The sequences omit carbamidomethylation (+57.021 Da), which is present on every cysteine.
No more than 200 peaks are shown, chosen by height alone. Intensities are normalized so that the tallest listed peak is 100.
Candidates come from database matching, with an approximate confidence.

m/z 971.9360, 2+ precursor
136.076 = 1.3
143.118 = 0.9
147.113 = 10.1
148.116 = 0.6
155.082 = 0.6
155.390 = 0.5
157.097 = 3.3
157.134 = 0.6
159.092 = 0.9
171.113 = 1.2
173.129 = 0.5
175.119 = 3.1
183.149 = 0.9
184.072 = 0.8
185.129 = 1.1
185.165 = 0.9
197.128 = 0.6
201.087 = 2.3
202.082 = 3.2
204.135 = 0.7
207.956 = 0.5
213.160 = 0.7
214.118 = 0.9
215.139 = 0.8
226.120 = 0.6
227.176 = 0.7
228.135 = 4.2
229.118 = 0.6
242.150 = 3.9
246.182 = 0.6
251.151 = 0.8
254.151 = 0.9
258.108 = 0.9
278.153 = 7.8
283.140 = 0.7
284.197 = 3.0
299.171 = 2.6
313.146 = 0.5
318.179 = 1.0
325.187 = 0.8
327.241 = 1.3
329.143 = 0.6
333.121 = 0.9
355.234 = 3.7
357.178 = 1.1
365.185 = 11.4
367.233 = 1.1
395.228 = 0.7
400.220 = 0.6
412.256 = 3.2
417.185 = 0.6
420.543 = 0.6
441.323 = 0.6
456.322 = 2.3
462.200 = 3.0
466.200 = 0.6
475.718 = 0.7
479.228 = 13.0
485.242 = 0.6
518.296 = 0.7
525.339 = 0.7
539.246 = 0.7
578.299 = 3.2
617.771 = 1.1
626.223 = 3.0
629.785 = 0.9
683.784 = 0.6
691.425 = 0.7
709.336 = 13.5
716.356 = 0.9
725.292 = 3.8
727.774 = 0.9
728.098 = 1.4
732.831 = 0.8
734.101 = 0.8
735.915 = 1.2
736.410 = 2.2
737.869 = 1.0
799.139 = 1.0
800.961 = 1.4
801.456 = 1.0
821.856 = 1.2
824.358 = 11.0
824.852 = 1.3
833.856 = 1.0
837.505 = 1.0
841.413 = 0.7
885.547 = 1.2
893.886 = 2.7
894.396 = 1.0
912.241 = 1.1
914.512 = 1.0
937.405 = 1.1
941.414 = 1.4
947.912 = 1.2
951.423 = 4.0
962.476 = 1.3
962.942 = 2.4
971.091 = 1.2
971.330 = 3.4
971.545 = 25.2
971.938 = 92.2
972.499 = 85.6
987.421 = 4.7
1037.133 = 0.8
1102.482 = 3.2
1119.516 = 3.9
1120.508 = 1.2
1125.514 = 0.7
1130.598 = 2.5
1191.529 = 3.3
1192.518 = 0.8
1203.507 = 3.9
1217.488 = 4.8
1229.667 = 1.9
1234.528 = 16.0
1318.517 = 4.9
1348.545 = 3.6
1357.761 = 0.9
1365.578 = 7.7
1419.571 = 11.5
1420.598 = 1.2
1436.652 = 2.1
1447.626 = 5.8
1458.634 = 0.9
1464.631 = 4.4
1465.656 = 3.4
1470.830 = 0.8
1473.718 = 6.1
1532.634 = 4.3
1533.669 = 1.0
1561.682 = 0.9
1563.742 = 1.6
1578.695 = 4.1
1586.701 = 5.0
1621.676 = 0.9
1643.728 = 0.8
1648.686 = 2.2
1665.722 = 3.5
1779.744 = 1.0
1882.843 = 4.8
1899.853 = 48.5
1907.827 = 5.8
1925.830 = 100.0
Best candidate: (+43.01)-LAEQAERYDDMVNSMK
Conf.: 0.85
Modified residues: carbamylation on the N-terminus | Chemical formula: C79H127N23O30S2 | Monoisotopic mass: 1941.8561 Da | Bonds covered: 13 of 15 | Source protein: 14-3-3 domain-containing protein (NEMVEDRAFT_v1g104509, A7S4S2) | Stretches of unproven order: A5-E6, Y8-D9
Labelled peaks:
imm. Y	136.076
y(1)	147.113
y(1) isotope	148.116
b(1)	157.097
b(2)	228.135
y(2)	278.153
int AEQ	329.143
int NSM	333.121
b(3)	357.178
y(3)	365.185
y(4)-17	462.200
y(4)	479.228
b(4)	485.242
b(5)-17	539.246
y(5)	578.299
b(10)^2+	617.771
y(10)^2+	629.785
y(6)	709.336
b(12)^2+	732.831
y(7)	824.358
b(7)	841.413
y(15)^2+	893.886
y(15)^2+ isotope	894.396
p-18^2+	962.942
p^2+	971.938
b(9)-17	1102.482
b(9)	1119.516
b(10)	1234.528
b(11)-17	1348.545
b(11)	1365.578
a(12)	1436.652
b(12)-17	1447.626
y(12)	1458.634
b(12)	1464.631
b(13)-17	1561.682
b(13)	1578.695
y(13)	1586.701
b(14)-17	1648.686
b(14)	1665.722
b(15)-17	1779.744

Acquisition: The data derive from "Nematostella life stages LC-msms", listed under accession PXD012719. This sample is of Nematostella vectensis origin. Proteins were proteolysed with trypsin. Instrument: Q Exactive. The peak lists were processed by MaxQuant, which moves fragments of known charge to their 1+ m/z.